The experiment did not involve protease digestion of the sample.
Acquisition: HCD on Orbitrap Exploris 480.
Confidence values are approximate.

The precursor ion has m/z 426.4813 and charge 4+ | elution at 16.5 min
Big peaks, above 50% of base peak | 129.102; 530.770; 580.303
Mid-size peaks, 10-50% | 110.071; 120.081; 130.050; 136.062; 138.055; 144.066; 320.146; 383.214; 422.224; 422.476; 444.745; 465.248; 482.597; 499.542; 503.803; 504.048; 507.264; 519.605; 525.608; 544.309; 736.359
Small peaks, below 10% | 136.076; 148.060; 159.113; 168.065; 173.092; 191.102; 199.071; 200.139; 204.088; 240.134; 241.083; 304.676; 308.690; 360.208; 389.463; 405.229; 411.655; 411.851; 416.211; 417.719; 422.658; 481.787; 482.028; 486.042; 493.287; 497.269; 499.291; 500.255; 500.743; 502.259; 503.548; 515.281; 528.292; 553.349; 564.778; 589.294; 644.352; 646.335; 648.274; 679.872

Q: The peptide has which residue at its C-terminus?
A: Methionine, symbol M.

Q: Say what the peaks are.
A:
- 173.092: b3 2+
- 240.134: b2-H2O
- 405.229: y3
- 416.211: b4
- 422.224: parent-NH3 4+
- 422.476: parent-NH3 4+ 13C
- 444.745: y7 2+
- 482.597: y13 3+
- 502.259: y8 2+
- 525.608: y14 3+
- 530.770: y9 2+
- 544.309: b5
- 580.303: y10 2+
- 644.352: y11 2+
- 679.872: y12 2+

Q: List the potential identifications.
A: KESAKVGDQAQRRVM
Confidence: firm, 99%

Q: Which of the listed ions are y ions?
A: y3, y7, y8, y9, y10, y11, y12, y13 and y14.

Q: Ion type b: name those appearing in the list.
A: b3, b4 and b5.

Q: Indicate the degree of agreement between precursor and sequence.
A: Expected m/z 426.4809; deviation +1.0 ppm.